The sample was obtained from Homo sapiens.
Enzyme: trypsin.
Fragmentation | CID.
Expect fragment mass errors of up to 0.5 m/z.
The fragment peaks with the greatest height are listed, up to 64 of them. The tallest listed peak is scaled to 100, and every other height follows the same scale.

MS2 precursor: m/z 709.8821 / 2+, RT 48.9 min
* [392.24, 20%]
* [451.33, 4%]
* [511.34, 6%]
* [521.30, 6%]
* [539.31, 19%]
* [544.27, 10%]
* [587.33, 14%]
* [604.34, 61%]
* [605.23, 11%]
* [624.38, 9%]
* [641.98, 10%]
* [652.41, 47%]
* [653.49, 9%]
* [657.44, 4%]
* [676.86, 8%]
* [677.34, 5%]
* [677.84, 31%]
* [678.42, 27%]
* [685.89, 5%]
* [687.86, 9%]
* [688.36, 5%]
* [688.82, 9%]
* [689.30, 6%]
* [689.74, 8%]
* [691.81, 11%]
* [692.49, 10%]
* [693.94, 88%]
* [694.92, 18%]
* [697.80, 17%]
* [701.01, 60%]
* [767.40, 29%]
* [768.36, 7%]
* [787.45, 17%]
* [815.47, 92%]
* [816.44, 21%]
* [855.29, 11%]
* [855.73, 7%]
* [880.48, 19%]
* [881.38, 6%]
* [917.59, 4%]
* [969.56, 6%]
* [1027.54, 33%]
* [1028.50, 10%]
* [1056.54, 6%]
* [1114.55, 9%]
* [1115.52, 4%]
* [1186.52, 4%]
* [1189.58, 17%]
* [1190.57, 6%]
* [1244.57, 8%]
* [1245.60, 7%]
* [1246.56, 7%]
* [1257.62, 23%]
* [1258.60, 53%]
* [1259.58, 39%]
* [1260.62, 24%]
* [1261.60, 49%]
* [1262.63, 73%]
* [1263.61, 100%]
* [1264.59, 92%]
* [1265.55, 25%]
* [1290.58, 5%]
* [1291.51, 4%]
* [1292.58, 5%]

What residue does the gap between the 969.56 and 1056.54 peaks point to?
Gap: 86.98 | Match: serine (S) | Residue mass: 87.03

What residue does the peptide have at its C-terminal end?
Arginine, i.e. R.

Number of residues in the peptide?
A total of 10 residues.

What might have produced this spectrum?
[TMTpro]-SFLYPGSSTR
Assignment confidence: secure, 99%

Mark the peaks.
y6 604.34, y7 767.40, y8 880.48, y9 1027.54, b1 392.24, b2 539.31, b3 652.41, b4 815.47, b6 969.56, b7 1056.54, b9 1244.57, y6-NH3 587.33, b2-H2O 521.30, a2 511.34, a3 624.38, a4 787.45, p-H2O^2+ 701.01, y6 M+1 605.23, b3 M+1 653.49, y7 M+1 768.36, b4 M+1 816.44, y8 M+1 881.38, y9 M+1 1028.50, b9 M+1 1245.60